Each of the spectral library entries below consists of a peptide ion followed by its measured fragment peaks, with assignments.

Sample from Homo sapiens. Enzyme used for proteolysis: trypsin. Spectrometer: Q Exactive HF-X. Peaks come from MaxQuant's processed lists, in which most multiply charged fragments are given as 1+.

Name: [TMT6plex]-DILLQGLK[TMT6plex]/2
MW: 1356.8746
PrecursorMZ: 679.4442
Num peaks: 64
110.071 9
120.081 15
136.076 5
158.093 2
159.092 3
173.150 6
175.119 6
175.157 4
176.160 5
186.153 6
188.160 6
229.167 9
230.171 100 intact tag
232.141 4
248.181 5
273.213 4
287.195 2
313.249 4
315.260 15
342.251 3
343.255 16
345.198 24 b(1)
375.273 2
376.277 30 y(1)
377.240 4
386.261 3
430.287 7 a(2)
444.303 3
447.314 9
458.282 14 b(2)
476.263 3
489.361 2 y(2)
490.323 3
543.372 3 a(3)
546.382 10 y(3)
559.330 21
571.367 15 b(3)
594.383 3
618.363 2
619.366 3
651.405 6
657.417 2 y(4)-NH3
674.442 6 y(4)
684.451 7 b(4)
749.406 3
763.421 2
764.423 3
787.526 6 y(5)
798.473 3
799.477 7
812.510 4 b(5)
820.444 2
869.531 3 b(6)
883.498 3
900.612 3 y(6)
911.492 3
914.503 2
1014.550 5
1016.531 3
1200.667 25
1200.762 8
1357.885 17 precursor
1358.785 13
1387.825 4
Certainty: confident

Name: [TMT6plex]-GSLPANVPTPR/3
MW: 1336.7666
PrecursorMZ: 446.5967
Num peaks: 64
102.055 3
110.072 12
112.087 4 immonium R-NH3
115.087 5
120.081 7
136.076 6
140.082 5
141.103 6 internal-PA-CO
155.082 2
158.093 6 y(1)-NH3
169.098 8 internal-PA
171.113 7 internal-PT-CO
175.119 25 y(1)
181.098 6 internal-PT-H2O
186.124 6
187.124 2
199.108 5 internal-PT
209.093 4
212.140 5
215.157 3
230.171 29 intact tag
235.120 4
235.640 11 y(4)^2
238.119 2
254.162 3 y(2)-H2O
255.146 37 y(2)-NH3
272.173 25 y(2)
283.141 14 internal-PAN
287.197 7
312.167 3
329.194 4
337.186 3
346.230 10 a(2)
361.026 3
373.221 9 y(3)
374.225 46 b(2)
376.277 8
383.205 7
386.261 3
409.221 5
416.235 6
426.247 18
452.263 20 y(4)-H2O
453.246 2 y(4)-NH3
457.301 3
459.314 33 a(3)
469.299 4 b(3)-H2O
470.274 75 y(4)
487.309 100 b(3)
569.342 5 y(5)
579.299 4
584.362 10 b(4)
627.405 12 a(5)
655.400 35 b(5)
680.347 3
683.386 8 y(6)
708.343 7
724.421 4
737.398 3 y(7)-NH3
741.448 10 a(6)
754.424 3 y(7)
769.443 33 b(6)
1180.738 5
1337.861 2
Certainty: confident

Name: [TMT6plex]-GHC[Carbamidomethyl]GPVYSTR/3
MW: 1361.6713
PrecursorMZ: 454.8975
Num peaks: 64
101.071 4
110.071 100 immonium H
112.051 4
112.087 5 immonium R-NH3
115.087 4
116.071 4
133.043 11 immonium C(cam)
158.093 5 y(1)-NH3
159.101 4
167.093 14
169.134 10
175.119 51 y(1)
178.062 5
195.088 14
198.632 34
212.630 10 b(2)^2
215.664 28
230.171 28 intact tag
247.140 9
253.137 4
270.624 5
275.651 14
278.648 11
287.192 11 b(1)
290.147 7
295.030 5
299.062 9
312.647 10
315.094 5
321.156 9 b(4)^2
341.072 10
359.083 10
367.052 10
373.184 10
385.062 89
396.257 8 a(2)
399.042 6
411.041 15
424.252 18 b(2)
429.052 9
430.206 66
434.228 8
441.267 13
470.294 5
494.204 20
498.289 61
505.265 4
526.263 19 y(4)
556.288 4 a(3)
562.287 23
567.265 58
583.378 10
589.250 12
611.373 18
624.286 31
625.332 7 y(5)
631.264 9
668.395 30
675.371 4
688.286 8
722.383 14 y(6)
732.392 9
986.448 4
1234.652 16
Certainty: confident